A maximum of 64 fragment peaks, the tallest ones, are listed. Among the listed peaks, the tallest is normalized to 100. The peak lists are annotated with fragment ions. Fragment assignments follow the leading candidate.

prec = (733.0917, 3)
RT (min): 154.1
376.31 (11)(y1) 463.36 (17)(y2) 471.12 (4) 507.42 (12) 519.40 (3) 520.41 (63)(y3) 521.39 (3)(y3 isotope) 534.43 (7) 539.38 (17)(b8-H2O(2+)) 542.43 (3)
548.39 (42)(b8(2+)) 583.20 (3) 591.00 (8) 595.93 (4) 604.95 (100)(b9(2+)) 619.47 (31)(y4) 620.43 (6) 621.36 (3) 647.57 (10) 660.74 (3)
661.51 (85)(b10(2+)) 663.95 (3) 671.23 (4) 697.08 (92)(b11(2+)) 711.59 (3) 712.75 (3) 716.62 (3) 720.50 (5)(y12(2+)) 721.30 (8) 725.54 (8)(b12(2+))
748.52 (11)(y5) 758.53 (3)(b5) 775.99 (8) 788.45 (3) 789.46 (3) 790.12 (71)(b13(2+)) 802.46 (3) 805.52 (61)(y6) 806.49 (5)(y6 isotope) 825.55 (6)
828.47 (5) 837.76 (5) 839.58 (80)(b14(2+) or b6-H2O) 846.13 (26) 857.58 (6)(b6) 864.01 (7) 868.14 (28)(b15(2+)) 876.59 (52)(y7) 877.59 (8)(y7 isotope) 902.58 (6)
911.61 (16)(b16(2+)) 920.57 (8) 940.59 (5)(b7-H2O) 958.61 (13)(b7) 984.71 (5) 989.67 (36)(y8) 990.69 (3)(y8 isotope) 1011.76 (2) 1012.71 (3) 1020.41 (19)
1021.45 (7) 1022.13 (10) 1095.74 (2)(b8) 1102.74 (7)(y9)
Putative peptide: (tmt)-DLNVSVTHLIAGEVGSK(tmt) (prob. 99%)
PTMs: a TMT 6/10/11-plex tag on the N-terminus and a TMT 6/10/11-plex tag on K17; Elemental formula: C91[13C]8H167N23[15N]2O30; Calculated monoisotopic mass: 2196.2520 Da; Error: +0.6 ppm; Explained intensity: 80%; Backbone bonds with an ion: 12 of 16; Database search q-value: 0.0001; From protein: DNA topoisomerase 2-binding protein 1 (TOPBP1, Q92547); Residues: 138-154; Species: Homo sapiens

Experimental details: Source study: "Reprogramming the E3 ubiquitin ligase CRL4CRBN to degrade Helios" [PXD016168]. Organism(s): Homo sapiens. Experimental condition: run type: fraction series; strain: Jurkat; material: cells; health: T-cell acute lymphoblastic leukemia cell line; time: 4 hours; tmt channels: vehicle (DMSO) x3, ALV1 1 µM, ALV2 1 µM; fraction: 11. enzyme=trypsin. Setup: Orbitrap Fusion Lumos, CID. MS2 resolution: low (0.5 m/z tolerance).